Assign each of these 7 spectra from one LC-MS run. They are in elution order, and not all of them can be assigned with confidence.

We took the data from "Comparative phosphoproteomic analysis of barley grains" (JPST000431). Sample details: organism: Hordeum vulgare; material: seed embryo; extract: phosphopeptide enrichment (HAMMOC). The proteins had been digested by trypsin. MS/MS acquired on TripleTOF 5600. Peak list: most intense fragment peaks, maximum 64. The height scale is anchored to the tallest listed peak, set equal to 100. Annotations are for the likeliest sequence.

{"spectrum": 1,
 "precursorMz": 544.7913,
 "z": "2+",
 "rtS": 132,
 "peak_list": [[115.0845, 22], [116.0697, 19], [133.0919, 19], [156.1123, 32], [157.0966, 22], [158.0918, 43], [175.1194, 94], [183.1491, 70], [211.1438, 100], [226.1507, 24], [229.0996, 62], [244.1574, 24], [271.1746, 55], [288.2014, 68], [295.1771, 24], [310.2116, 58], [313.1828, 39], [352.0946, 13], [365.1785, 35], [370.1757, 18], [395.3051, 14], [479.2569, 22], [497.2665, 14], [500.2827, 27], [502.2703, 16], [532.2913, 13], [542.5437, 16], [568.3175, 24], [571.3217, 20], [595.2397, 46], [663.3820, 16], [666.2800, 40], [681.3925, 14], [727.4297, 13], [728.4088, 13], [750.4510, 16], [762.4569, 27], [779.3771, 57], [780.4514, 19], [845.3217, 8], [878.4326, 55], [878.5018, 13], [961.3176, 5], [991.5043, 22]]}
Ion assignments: 183.1491 = a2 | 211.1438 = b2 | 310.2116 = b3 | 313.1828 = y3-H3PO4 | 497.2665 = y5-H3PO4 | 568.3175 = y6-H3PO4 | 595.2397 = y5 | 666.2800 = y6 | 681.3925 = y7-H3PO4 | 779.3771 = y7 | 780.4514 = y8-H3PO4 | 878.4326 = y8 | 991.5043 = y9
Likeliest peptide: PLVLAPSS(ph)PK, 98%
Mods: phosphorylation on S8
Mass error: +0.2 ppm
Precursor neutral mass: 1087.568 Da
Stretches of unproven order: P6-K10

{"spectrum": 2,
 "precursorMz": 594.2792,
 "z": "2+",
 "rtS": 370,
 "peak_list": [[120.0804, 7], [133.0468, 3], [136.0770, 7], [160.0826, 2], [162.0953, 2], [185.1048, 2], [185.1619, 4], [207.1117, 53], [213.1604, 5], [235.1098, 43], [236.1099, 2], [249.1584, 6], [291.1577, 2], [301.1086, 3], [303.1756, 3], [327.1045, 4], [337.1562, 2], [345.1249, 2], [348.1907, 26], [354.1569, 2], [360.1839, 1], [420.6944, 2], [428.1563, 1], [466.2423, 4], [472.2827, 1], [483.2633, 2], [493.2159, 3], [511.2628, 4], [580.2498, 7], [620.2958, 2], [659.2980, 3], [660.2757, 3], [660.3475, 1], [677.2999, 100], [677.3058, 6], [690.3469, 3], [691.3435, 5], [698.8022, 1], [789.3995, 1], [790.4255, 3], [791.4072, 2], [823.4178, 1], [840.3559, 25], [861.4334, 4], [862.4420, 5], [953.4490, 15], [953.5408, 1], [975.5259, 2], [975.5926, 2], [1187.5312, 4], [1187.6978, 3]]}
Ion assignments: 120.0804 = imm(F) | 136.0770 = imm(Y) | 207.1117 = a2 | 235.1098 = b2 | 345.1249 = int(PSC(cam)) | 348.1907 = b3 | 420.6944 = y7++ | 493.2159 = y4 | 511.2628 = b4 | 580.2498 = y5 | 659.2980 = y6-H2O | 660.2757 = y6-NH3 | 677.3058 = y6 | 840.3559 = y7 | 953.4490 = y8
Likeliest peptide: SFLYPSC(cam)TGR, 99%
Mods: carbamidomethylation on C7
Mass error: -0.2 ppm
Precursor neutral mass: 1186.544 Da
Cleavage: one end was not made by the enzyme
Stretches of unproven order: S1-F2, C7-R10

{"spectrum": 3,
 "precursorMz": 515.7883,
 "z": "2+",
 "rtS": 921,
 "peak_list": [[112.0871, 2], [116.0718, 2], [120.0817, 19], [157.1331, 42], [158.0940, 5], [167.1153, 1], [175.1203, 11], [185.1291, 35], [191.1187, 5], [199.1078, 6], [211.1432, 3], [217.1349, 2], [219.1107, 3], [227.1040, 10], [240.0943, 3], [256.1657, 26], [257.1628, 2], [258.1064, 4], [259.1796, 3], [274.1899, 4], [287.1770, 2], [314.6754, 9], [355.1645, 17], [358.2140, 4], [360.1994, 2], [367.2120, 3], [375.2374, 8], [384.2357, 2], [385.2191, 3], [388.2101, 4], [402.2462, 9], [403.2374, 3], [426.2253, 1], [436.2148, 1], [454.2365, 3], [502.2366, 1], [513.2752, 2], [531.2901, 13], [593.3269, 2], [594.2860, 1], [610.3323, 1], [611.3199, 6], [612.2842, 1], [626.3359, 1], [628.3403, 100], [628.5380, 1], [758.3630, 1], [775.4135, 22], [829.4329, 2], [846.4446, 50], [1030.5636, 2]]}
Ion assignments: 112.0871 = imm(R-NH3) | 120.0817 = imm(F) | 157.1331 = a2 | 158.0940 = y1-NH3 | 167.1153 = b2-H2O | 175.1203 = y1 | 185.1291 = b2 | 199.1078 = int(PQ(deam)-CO) | 227.1040 = int(PQ(deam)) | 256.1657 = b3 | 257.1628 = y2-NH3 | 274.1899 = y2 | 314.6754 = y5++ | 355.1645 = int(PQ(deam)Q) | 375.2374 = a4 | 384.2357 = y3-H2O | 385.2191 = b4-H2O | 388.2101 = y6++ | 402.2462 = y3 | 403.2374 = b4 | 531.2901 = y4 | 611.3199 = b6-H2O | 628.3403 = y5 | 775.4135 = y6 | 829.4329 = y7-NH3 | 846.4446 = y7
Likeliest peptide: ALAFPQ(deam)QVR, 90% or ALAFPQQ(deam)VR, 10%
The fragments leave the site open.
Mods: deamidation on Q6
Mass error: +1.3 ppm
Precursor neutral mass: 1029.562 Da
Stretches of unproven order: A1-L2

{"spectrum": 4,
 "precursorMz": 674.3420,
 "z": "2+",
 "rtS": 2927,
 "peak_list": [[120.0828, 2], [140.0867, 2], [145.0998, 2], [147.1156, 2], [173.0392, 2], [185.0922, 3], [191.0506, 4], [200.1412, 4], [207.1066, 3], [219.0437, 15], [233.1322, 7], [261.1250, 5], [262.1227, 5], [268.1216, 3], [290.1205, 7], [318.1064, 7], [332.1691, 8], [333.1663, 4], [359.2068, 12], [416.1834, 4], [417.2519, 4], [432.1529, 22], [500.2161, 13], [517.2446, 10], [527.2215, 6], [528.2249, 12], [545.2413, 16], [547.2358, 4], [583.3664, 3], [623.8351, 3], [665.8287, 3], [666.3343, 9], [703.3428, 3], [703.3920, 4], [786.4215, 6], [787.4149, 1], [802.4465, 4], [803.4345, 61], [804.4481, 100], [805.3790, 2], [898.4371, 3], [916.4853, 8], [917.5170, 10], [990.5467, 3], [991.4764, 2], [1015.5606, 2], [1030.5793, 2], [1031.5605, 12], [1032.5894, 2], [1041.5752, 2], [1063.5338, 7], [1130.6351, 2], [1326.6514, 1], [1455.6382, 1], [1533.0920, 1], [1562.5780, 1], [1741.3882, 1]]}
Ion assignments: 359.2068 = y3 | 432.1529 = b4 | 517.2446 = a5 | 527.2215 = b5-H2O | 528.2249 = b5-NH3 | 545.2413 = b5 | 665.8287 = precursor-NH3++ | 786.4215 = y7-NH3 | 803.4345 = y7 | 1031.5605 = y9 | 1130.6351 = y10
Likeliest peptide: C(cam)GVN(deam)IPYAISPR, 60% or none of these, 40%
Precursor neutral mass: 1346.669 Da

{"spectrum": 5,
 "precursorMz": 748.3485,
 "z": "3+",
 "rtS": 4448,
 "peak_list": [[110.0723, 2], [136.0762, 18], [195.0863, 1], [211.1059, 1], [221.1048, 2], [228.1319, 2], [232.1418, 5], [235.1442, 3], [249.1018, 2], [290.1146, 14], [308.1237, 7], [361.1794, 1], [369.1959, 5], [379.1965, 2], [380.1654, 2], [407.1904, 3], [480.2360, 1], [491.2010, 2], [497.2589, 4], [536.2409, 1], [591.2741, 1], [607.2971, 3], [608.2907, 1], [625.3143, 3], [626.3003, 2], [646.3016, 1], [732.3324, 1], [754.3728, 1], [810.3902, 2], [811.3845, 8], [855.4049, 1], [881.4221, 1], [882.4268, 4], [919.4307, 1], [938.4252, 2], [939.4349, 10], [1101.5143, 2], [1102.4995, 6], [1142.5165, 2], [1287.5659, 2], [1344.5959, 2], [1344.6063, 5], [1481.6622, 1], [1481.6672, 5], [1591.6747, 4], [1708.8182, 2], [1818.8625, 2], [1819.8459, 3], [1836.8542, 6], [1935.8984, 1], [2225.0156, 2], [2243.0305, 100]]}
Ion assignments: 110.0723 = imm(H) | 136.0762 = imm(Y) | 195.0863 = int(HG) | 228.1319 = int(VQ) | 232.1418 = y2 | 290.1146 = b3-H2O | 308.1237 = b3 | 369.1959 = y3 | 379.1965 = a4 | 380.1654 = int(QHGG) | 407.1904 = b4 | 480.2360 = y4-NH3 | 497.2589 = y4 | 608.2907 = y5-NH3 | 625.3143 = y5 | 754.3728 = y6 | 811.3845 = y7 | 881.4221 = b8-H2O | 882.4268 = y8 | 939.4349 = y9 | 1102.4995 = y10 | 1287.5659 = y12 | 1344.5959 = b13-NH3 | 1344.6063 = y13 | 1481.6622 = y14 | 1708.8182 = y16 | 1819.8459 = y17-NH3 | 1836.8542 = y17 | 1935.8984 = y18 | 2243.0305 = precursor
Likeliest peptide: GSYVQVQHGGQYGAGQ(deam)QQHGR, 65% or GSYVQVQHGGQYGAGQQ(deam)QHGR, 25%
The fragments leave the site open.
Precursor neutral mass: 2242.024 Da

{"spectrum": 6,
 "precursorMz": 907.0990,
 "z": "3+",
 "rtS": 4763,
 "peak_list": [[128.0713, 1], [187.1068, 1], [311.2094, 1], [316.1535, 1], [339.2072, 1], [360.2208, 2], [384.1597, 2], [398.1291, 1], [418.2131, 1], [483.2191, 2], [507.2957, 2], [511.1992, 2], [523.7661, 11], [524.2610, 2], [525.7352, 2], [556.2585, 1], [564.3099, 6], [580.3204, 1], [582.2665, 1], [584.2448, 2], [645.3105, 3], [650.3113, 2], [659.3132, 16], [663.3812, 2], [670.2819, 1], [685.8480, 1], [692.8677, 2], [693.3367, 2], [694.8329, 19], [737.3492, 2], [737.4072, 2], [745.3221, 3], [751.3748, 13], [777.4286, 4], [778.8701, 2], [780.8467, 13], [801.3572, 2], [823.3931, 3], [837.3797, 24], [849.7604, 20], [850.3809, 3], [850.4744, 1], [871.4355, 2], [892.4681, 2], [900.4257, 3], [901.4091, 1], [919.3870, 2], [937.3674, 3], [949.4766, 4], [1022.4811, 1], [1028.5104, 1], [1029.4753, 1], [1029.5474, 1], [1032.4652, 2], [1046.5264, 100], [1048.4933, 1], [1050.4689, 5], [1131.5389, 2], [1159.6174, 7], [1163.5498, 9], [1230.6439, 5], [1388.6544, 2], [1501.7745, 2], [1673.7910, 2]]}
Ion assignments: 187.1068 = y2-H2O | 523.7661 = b9++ | 580.3204 = b10++ | 659.3132 = b6-NH3 | 780.8467 = y14++ | 837.3797 = y15++ | 901.4091 = precursor-NH3+++ | 1022.4811 = y18++ | 1028.5104 = b9-H2O | 1046.5264 = b9 | 1159.6174 = b10 | 1673.7910 = y15
Likeliest peptide: RGEVAYQLELPASFGNM(ox)HDVFHVS, 60% or none of these, 40%
Precursor neutral mass: 2718.275 Da

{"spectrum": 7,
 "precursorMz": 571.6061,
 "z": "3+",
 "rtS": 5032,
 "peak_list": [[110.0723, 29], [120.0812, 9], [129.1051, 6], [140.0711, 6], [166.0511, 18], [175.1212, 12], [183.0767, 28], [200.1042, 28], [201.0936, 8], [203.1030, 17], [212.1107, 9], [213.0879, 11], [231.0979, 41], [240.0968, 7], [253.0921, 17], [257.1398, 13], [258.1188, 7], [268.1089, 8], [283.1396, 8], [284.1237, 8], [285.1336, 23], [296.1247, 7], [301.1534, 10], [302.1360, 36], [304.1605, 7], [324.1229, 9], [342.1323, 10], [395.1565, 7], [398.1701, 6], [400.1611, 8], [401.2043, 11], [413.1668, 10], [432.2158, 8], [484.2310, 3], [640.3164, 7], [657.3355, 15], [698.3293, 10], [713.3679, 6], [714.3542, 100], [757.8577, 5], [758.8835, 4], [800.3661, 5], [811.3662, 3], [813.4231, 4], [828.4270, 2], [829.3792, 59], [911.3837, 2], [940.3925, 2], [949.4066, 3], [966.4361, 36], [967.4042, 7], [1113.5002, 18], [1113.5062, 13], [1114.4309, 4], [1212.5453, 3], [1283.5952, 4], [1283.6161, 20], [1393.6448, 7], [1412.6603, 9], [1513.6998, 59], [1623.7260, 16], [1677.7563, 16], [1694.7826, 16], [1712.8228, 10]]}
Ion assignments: 110.0723 = imm(H) | 120.0812 = imm(F) | 175.1212 = y1 | 183.0767 = b2-NH3 | 200.1042 = b2 | 203.1030 = int(TE-CO) | 213.0879 = int(TE-H2O) | 231.0979 = int(TE) | 253.0921 = int(HD) | 257.1398 = int(FH-CO) | 283.1396 = b3-H2O | 284.1237 = b3-NH3 | 285.1336 = int(FH) | 301.1534 = b3 | 302.1360 = int(TEA) | 304.1605 = y2 | 398.1701 = int(DGPQ) | 400.1611 = int(FHD) | 401.2043 = int(TEAV) | 413.1668 = b4-NH3 | 432.2158 = y3 | 640.3164 = y5-NH3 | 657.3355 = y5 | 698.3293 = y12-NH3++ | 714.3542 = y6 | 811.3662 = y7-H2O | 829.3792 = y7 | 949.4066 = y8-NH3 | 966.4361 = y8 | 1113.5062 = y9 | 1283.6161 = y11 | 1412.6603 = y12 | 1513.6998 = y13 | 1623.7260 = y14-H2O
Likeliest peptide: AQTEAVFHDGPQQQ(deam)R, 95%
Mods: deamidation on Q14
Mass error: +3.0 ppm
Precursor neutral mass: 1711.796 Da
Stretches of unproven order: A1-Q2, A5-V6, P11-Q12